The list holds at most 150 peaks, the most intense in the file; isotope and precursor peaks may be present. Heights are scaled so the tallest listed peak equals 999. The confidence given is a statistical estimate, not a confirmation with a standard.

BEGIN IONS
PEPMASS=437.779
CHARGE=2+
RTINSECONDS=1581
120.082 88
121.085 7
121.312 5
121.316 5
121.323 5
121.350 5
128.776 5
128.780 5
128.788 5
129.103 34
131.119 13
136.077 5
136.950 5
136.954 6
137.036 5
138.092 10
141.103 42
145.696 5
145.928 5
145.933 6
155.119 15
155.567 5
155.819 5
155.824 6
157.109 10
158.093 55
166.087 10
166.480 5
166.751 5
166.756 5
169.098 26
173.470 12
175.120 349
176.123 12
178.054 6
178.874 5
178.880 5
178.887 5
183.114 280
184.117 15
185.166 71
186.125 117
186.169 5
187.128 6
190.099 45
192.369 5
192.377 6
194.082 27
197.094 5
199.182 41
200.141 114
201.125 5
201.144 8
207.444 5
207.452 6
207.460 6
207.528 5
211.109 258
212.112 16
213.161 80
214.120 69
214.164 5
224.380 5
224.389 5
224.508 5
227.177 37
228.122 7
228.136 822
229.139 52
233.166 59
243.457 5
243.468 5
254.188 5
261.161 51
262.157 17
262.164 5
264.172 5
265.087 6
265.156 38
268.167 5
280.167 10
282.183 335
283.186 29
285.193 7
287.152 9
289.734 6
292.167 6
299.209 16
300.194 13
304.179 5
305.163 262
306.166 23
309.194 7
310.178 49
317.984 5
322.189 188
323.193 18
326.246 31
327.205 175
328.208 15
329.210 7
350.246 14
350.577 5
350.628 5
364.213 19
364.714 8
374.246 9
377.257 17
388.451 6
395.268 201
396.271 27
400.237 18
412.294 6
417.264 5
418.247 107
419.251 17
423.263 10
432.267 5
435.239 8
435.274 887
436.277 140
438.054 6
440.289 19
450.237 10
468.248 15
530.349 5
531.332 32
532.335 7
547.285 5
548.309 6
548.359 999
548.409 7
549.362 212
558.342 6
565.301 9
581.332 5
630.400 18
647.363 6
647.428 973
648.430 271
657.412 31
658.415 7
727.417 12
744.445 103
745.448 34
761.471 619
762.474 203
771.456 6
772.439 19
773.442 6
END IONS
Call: LNVIIFR
How sure: firm
Alternative assignments: n/a
Formula: C42H71N11O9
Theoretical neutral mass: 873.5436 Da
Backbone bonds with an ion: 6 of 6
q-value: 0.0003
Source protein: Isocitrate dehydrogenase [NADP] (icdA, Q1Q2X7)
Observed mass: 873.543 Da
Residues whose order the peaks leave open: none
Interpreted peaks: 175.120 y1 +R; 322.189 y2 +F; 435.274 y3 +I; 548.359 y4 +I; 647.428 y5 +V; 761.471 y6 +N; 228.136 b2 +LN; 327.205 b3 +V; 440.289 b4 +I; 157.109 y1-H2O; 158.093 y1-NH3; 304.179 y2-H2O; 305.163 y2-NH3; 417.264 y3-H2O; 418.247 y3-NH3; 530.349 y4-H2O; 531.332 y4-NH3; 630.400 y5-NH3; 744.445 y6-NH3; 211.109 b2-NH3; 309.194 b3-H2O; 310.178 b3-NH3; 423.263 b4-NH3; 200.141 a2; 299.209 a3; 412.294 a4; 185.166 VI-CO internal; 186.125 NV-CO internal; 199.182 II-CO internal; 213.161 VI internal; 214.120 NV internal; 227.177 II internal; 233.166 IF-CO internal; 261.161 IF internal; 326.246 VII internal; 374.246 IIF internal; 120.082 immonium F; 121.085 immonium F M+1; 176.123 y1 M+1; 186.169 VI-CO internal M+1; 187.128 NV-CO internal M+1; 201.144 a2 M+1; 212.112 b2-NH3 M+1; 214.164 VI internal M+1; 229.139 b2 M+1; 262.164 IF internal M+1; 306.166 y2-NH3 M+1; 323.193 y2 M+1; 328.208 b3 M+1; 329.210 b3 M+2; 419.251 y3-NH3 M+1; 436.277 y3 M+1; 532.335 y4-NH3 M+1; 549.362 y4 M+1; 648.430 y5 M+1; 745.448 y6-NH3 M+1; 762.474 y6 M+1

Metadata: Origin (species): Candidatus Kuenenia stuttgartensis. The sample: run type: fraction series; strain: CSTR1; material: cell extract; extract: size exclusion fraction F3 (0.5 mL); fraction: F3. The proteins were cleaved with trypsin. Fragmentation by HCD; spectra measured on Orbitrap Fusion.